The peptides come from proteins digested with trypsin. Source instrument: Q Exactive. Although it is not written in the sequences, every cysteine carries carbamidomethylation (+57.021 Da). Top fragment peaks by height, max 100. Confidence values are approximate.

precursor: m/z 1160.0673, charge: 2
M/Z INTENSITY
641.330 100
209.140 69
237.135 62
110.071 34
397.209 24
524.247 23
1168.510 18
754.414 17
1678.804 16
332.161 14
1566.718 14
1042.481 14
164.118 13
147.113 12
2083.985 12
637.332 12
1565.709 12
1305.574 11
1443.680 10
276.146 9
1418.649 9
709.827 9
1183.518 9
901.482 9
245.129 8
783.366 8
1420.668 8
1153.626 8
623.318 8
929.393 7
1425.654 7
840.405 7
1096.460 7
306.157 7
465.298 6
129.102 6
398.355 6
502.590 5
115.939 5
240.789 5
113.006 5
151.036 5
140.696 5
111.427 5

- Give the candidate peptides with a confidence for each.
  HVSEAICNEQHLFLPFSYK
ID confidence: 0.99

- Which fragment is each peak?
  147.113 -> y(1), 397.209 -> y(3), 641.330 -> y(5), 754.414 -> y(6), 901.482 -> y(7), 237.135 -> b(2), 524.247 -> b(5), 637.332 -> b(6), 1168.510 -> b(10), 1305.574 -> b(11), 1418.649 -> b(12), 709.827 -> b(12)++, 1565.709 -> b(13), 783.366 -> b(13)++, 1678.804 -> b(14), 129.102 -> y(1)-H2O, 623.318 -> y(5)-H2O, 306.157 -> b(3)-H2O, 209.140 -> a(2), 245.129 -> PF internal, 332.161 -> PFS internal, 110.071 -> H immonium, 1566.718 -> b(13) isotope

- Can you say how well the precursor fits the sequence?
  The calculated m/z is 1160.0650, so the error is +2.0 ppm.

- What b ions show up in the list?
  b2, b5, b6, b10, b11, b12, b13 and b14.

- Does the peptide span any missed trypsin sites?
  Count: 0.

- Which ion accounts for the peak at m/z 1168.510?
  The peak at m/z 1168.510 is the ion b(10), which here means the first 10 residues (HVSEAICNEQ), charge 1+.